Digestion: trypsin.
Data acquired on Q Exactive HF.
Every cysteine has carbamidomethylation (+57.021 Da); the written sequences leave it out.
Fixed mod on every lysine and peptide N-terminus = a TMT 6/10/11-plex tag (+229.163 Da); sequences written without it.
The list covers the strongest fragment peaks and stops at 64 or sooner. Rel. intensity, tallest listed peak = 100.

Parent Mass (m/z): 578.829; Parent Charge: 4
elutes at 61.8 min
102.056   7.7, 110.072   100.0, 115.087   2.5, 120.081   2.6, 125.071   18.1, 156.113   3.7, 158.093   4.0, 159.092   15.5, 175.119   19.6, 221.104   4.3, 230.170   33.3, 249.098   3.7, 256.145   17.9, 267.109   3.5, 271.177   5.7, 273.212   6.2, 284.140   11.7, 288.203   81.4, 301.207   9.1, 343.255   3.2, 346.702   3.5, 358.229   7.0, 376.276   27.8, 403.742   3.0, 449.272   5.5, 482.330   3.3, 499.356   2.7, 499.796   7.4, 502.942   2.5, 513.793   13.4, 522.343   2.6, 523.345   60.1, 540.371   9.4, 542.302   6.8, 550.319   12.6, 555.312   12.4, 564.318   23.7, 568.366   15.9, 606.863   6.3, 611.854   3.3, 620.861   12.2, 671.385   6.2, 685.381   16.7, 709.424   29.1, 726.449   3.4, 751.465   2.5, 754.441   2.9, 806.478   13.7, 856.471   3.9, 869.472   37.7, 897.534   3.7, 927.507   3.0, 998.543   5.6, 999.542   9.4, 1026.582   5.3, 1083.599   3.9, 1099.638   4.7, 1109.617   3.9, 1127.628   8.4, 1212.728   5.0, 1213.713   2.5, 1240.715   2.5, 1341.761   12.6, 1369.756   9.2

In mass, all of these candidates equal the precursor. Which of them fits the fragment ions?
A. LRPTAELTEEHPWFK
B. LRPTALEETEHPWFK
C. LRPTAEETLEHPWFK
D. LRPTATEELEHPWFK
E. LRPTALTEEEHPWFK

Which one? C, LRPTAEETLEHPWFK. Counting the matched b and y ions gives 14 for A, 12 for B, 18 for C, 15 for D and 12 for E.

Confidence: 0.99
Labelled peaks: 110.072 is immonium H, 523.345 is y2, 230.170 is intact tag, 709.424 is y3, 376.276 is y1, 564.318 is b8^2+, 256.145 is internal PW-28, 685.381 is b10^2+, 159.092 is immonium W, 806.478 is y4, 513.793 is b7^2+, 1341.761 is a10, 555.312 is b8-18^2+, 620.861 is b9^2+, 284.140 is internal PW, 1369.756 is b10, 1127.628 is b8, 102.056 is immonium E, 449.272 is b6^2+, 1026.582 is b7, 1099.638 is a8, 1109.617 is b8-18, 249.098 is internal EH-18, 897.534 is b6, 267.109 is internal EH, 346.702 is y3-17^2+, 611.854 is b9-18^2+, 482.330 is b2-17, 343.255 is b1, 403.742 is y4^2+, 499.356 is b2, 120.081 is immonium F, 1240.715 is b9, 502.942 is b11^3+, 751.465 is b5-17
Further peaks fit a co-eluting peptide: AGPIWDLR [z=2] - 175.119 is y1, 288.203 is y2, 358.229 is b2, 568.366 is b4, 754.441 is b5, 856.471 is y7, 869.472 is b6